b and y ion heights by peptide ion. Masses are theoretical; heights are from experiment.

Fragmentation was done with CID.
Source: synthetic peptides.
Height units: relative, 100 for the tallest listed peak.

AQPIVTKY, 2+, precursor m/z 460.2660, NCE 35
'182.081': 8 (y1+)
'200.103': 33 (b2+)
'310.176': 2 (y2+)
'360.718': 24 (y6++)
'369.729': 9 (b7++)
'410.240': 2 (b4+)
'411.224': 3 (y3+)
'509.308': 3 (b5+)
'510.292': 3 (y4+)
'610.356': 3 (b6+)
'720.429': 100 (y6+)
'738.451': 13 (b7+)

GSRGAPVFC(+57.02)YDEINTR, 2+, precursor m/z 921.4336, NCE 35
'301.162': 2 (b3+)
'358.183': 2 (b4+)
'386.709': 2 (b8++)
'390.210': 3 (y3+)
'429.220': 4 (b5+)
'503.294': 17 (y4+)
'609.266': 1 (y9++)
'625.342': 7 (b7+)
'632.336': 78 (y5+)
'707.327': 4 (y11++)
'747.363': 6 (y6+)
'771.356': 2 (y13++)
'772.410': 7 (b8+)
'783.854': 2 (b14++)
'834.378': 3 (b15++)
'849.407': 4 (y14++)
'910.427': 5 (y7+)
'932.441': 3 (b9+)
'1070.457': 12 (y8+)
'1095.504': 6 (b10+)
'1210.531': 100 (b11+)
'1217.526': 17 (y9+)
'1316.594': 2 (y10+)
'1339.574': 24 (b12+)
'1413.647': 26 (y11+)
'1452.658': 7 (b13+)
'1484.684': 3 (y12+)
'1541.705': 15 (y13+)
'1566.701': 7 (b14+)
'1667.748': 4 (b15+)

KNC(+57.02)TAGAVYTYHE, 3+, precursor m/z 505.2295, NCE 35
'148.060': 1 (y1+)
'275.119': 2 (y4++)
'285.119': 3 (y2+)
'288.134': 1 (b5++)
'316.645': 2 (b6++)
'352.163': 24 (b7++)
'356.650': 46 (y5++)
'401.697': 69 (b8++)
'406.185': 16 (y6++)
'441.703': 4 (y7++)
'448.183': 20 (y3+)
'470.214': 9 (y8++)
'483.229': 41 (b9++)
'533.753': 18 (b10++)
'549.230': 32 (y4+)
'575.261': 10 (b5+)
'615.285': 2 (b11++)
'632.282': 5 (b6+)
'636.272': 7 (y11++)
'683.814': 30 (b12++)
'693.293': 3 (y12++)
'703.319': 46 (b7+)
'712.294': 100 (y5+)
'802.388': 24 (b8+)
'811.362': 10 (y6+)
'939.421': 2 (y8+)

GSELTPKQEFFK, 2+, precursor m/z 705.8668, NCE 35
'274.103': 4 (b3+)
'294.181': 6 (y2+)
'357.195': 3 (b7++)
'387.187': 3 (b4+)
'413.727': 1 (y6++)
'441.250': 8 (y3+)
'462.253': 8 (y7++)
'488.235': 8 (b5+)
'512.777': 9 (y8++)
'569.319': 6 (y9++)
'570.292': 4 (y4+)
'585.288': 2 (b6+)
'632.814': 1 (b11++)
'633.840': 5 (y10++)
'677.356': 4 (y11++)
'698.351': 5 (y5+)
'826.446': 4 (y6+)
'841.441': 2 (b8+)
'923.499': 100 (y7+)
'970.484': 7 (b9+)
'1024.546': 28 (y8+)
'1117.552': 7 (b10+)
'1137.630': 5 (y9+)
'1264.621': 5 (b11+)

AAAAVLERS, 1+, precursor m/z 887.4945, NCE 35
'262.151': 8 (y2+)
'285.156': 11 (b4+)
'384.224': 16 (b5+)
'391.194': 2 (y3+)
'497.308': 15 (b6+)
'504.278': 5 (y4+)
'603.346': 5 (y5+)
'626.351': 11 (b7+)
'674.383': 6 (y6+)
'745.420': 7 (y7+)
'782.452': 100 (b8+)
'816.457': 3 (y8+)

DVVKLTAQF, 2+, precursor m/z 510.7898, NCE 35
'166.086': 41 (y1+)
'215.103': 46 (b2+)
'278.179': 1 (b5++)
'294.145': 15 (y2+)
'314.171': 17 (b3+)
'328.703': 2 (b6++)
'354.208': 1 (y6++)
'364.221': 3 (b7++)
'365.182': 27 (y3+)
'403.742': 11 (y7++)
'428.250': 97 (b8++)
'442.266': 7 (b4+)
'453.276': 6 (y8++)
'466.230': 24 (y4+)
'555.350': 20 (b5+)
'579.314': 13 (y5+)
'656.398': 40 (b6+)
'707.409': 27 (y6+)
'727.435': 32 (b7+)
'806.477': 67 (y7+)
'855.493': 100 (b8+)